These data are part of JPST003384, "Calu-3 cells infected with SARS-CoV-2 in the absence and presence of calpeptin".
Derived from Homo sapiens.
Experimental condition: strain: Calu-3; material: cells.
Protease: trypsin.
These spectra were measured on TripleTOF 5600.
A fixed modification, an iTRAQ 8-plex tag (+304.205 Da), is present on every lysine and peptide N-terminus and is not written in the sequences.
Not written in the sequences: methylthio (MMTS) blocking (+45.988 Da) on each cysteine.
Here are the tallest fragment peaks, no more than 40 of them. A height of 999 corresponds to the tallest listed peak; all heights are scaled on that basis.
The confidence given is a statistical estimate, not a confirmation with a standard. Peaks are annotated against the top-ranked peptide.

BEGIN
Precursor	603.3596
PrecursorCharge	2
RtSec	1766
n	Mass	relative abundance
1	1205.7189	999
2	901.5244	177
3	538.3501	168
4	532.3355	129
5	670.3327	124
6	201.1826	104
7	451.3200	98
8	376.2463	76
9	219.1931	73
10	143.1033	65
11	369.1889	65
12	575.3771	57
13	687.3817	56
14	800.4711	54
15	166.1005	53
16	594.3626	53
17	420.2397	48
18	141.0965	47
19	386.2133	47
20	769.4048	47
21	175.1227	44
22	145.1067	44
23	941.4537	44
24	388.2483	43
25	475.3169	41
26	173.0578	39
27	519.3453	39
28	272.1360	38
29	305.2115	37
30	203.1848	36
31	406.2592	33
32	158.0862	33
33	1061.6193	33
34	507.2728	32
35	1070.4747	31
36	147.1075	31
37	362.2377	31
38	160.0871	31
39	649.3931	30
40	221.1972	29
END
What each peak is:
- y(3) +PNR, 386.2133
- y(6) +TVT, 687.3817
- y(7) +I, 800.4711
- b(1) +T, 406.2592
- b(2) +I, 519.3453
- y(2)-NH3, 272.1360
- y(3)-NH3, 369.1889
- prec-H2O++, 594.3626
- prec, 1205.7189
- cleaved tag, 305.2115
Leading candidate: TITVTPNR
Probability correct: 0.90
Also possible: none close
PTMs: only the fixed ones | Elemental formula: C45[13C]7H92N15[15N]O16 | Calculated mass: 1204.7082 Da | Precursor error: -3.0 ppm | Cleavages seen: 3 of 7 | Measured neutral mass: 1204.705 Da | Residues the ladder does not order: T3-T5, P6-R8